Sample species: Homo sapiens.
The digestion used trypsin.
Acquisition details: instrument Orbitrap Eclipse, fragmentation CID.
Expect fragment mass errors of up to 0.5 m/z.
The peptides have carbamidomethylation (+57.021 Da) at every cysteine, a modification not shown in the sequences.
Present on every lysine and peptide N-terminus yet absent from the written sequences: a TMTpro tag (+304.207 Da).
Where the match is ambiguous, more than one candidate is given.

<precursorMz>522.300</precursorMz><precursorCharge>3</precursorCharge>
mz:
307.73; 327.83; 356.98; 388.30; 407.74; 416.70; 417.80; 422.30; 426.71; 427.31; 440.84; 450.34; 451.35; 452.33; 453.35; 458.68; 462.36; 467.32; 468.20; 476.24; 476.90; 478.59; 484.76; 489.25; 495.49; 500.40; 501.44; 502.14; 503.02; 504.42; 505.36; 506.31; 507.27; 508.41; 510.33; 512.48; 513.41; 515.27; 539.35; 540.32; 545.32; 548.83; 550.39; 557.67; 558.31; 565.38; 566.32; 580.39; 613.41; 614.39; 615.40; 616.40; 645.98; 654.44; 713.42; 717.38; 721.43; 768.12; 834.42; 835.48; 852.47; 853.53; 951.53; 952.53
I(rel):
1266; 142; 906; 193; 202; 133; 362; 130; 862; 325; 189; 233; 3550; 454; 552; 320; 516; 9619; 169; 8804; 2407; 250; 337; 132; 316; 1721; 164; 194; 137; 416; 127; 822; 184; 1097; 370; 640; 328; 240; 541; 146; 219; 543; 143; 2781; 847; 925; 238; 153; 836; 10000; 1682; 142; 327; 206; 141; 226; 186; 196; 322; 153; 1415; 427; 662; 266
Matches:
1. SFPDTVYK - 0.98
Mods: only the fixed ones; Elemental formula: C61[13C]14H115N11[15N]4O20; Theoretical neutral mass: 1563.8794 Da; Explained intensity: 70%; Bond coverage: 5 of 7; Species: Homo sapiens; Neutral mass: 1563.878 Da
Peak labels: {"y2(2+)": 307.73, "y4(2+)": 407.74, "b5-H2O(2+)": 417.80, "b5(2+)": 426.71, "y1": 451.35, "y1 isotope": 452.33, "b6-H2O(2+)": 467.32, "b6(2+)": 476.24, "b2": 539.35, "b2 isotope": 540.32, "b7-H2O(2+)": 548.83, "b7(2+)": 557.67, "y2": 614.39, "y2 isotope": 615.40, "b5-H2O": 834.42, "b5-H2O isotope": 835.48, "b5": 852.47, "b5 isotope": 853.53, "b6": 951.53, "b6 isotope": 952.53}